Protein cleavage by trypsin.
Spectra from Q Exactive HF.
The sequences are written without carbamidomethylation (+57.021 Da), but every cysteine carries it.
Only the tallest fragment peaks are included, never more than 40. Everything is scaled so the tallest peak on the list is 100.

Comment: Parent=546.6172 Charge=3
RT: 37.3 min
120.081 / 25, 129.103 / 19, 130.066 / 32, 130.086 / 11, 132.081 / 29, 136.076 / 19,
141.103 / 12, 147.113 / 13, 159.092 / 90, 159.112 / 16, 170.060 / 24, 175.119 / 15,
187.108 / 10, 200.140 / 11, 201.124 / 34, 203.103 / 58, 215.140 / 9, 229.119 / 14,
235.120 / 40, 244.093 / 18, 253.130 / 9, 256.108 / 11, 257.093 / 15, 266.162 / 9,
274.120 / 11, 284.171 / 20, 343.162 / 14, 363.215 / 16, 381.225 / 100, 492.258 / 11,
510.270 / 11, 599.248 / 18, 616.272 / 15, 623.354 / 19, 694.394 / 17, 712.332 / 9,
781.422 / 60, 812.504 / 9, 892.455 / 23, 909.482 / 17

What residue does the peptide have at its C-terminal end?
Lysine, K.

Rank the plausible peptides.
#1 WSVENIQSALEPHK [secure, 99%]

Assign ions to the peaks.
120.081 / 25 [?], 129.103 / 19 [y1-H2O+], 130.066 / 32 [?], 130.086 / 11 [y1-NH3+], 132.081 / 29 [?], 136.076 / 19 [?],
141.103 / 12 [?], 147.113 / 13 [y1+], 159.092 / 90 [imm W], 159.112 / 16 [int SV-CO], 170.060 / 24 [?], 175.119 / 15 [?],
187.108 / 10 [int SV], 200.140 / 11 [?], 201.124 / 34 [int VE-CO], 203.103 / 58 [?], 215.140 / 9 [?], 229.119 / 14 [int VE],
235.120 / 40 [int PH], 244.093 / 18 [int EN], 253.130 / 9 [?], 256.108 / 11 [b2-H2O+], 257.093 / 15 [?], 266.162 / 9 [y2-H2O+],
274.120 / 11 [b2+], 284.171 / 20 [y2+], 343.162 / 14 [int VEN], 363.215 / 16 [y3-H2O+], 381.225 / 100 [y3+], 492.258 / 11 [y4-H2O+],
510.270 / 11 [y4+], 599.248 / 18 [b5-NH3+], 616.272 / 15 [b5+], 623.354 / 19 [y5+], 694.394 / 17 [y6+], 712.332 / 9 [b6-NH3+],
781.422 / 60 [y7+], 812.504 / 9 [?], 892.455 / 23 [y8-NH3+], 909.482 / 17 [y8+]

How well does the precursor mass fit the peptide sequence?
The calculated m/z equals 546.6142; accordingly, the error equals +5.4 ppm.

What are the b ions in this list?
b2 and b5.